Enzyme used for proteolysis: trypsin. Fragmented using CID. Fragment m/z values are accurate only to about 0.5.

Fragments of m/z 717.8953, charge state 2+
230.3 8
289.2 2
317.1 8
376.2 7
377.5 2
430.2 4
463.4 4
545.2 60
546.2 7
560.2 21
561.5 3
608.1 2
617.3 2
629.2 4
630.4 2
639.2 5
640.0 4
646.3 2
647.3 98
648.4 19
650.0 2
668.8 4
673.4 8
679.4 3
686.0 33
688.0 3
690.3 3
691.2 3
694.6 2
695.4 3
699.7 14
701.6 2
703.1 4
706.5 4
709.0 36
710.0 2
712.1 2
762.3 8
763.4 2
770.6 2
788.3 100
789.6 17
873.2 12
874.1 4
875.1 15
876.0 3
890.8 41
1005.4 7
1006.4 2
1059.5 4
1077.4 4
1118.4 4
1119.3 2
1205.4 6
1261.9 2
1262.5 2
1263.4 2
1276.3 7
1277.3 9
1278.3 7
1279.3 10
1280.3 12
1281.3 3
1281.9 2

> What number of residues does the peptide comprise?
A total of 9 residues.

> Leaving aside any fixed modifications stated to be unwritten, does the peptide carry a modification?
Yes, the peptide is modified: a TMT 6/10/11-plex tag on the N-terminus and a TMT 6/10/11-plex tag on K9.

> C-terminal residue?
Lysine, symbol K.

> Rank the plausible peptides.
* [TMT6plex]-SLDQDSPSK[TMT6plex] | very high

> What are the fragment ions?
376.2 → y1 +K[TMT6plex]
463.4 → y2 +S
560.2 → y3 +P
647.3 → y4 +S
762.3 → y5 +D
890.8 → y6 +Q
1005.4 → y7 +D
1118.4 → y8 +L
317.1 → b1 +[TMT6plex]-S
430.2 → b2 +L
545.2 → b3 +D
673.4 → b4 +Q
788.3 → b5 +D
875.1 → b6 +S
1059.5 → b8 +PS
629.2 → y4-H2O
873.2 → y6-NH3
709.0 → prec-H2O++
546.2 → b3 iso1
648.4 → y4 iso1
763.4 → y5 iso1
874.1 → y6-NH3 iso1
876.0 → b6 iso1
1006.4 → y7 iso1
1119.3 → y8 iso1

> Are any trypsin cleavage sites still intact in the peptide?
There are none.

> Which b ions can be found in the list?
b1, b2, b3, b4, b5, b6 and b8.

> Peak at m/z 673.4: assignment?
Identity of m/z 673.4: b4 - the first 4 residues (SLDQ), charge 1+.

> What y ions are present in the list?
y1, y2, y3, y4, y5, y6, y7 and y8.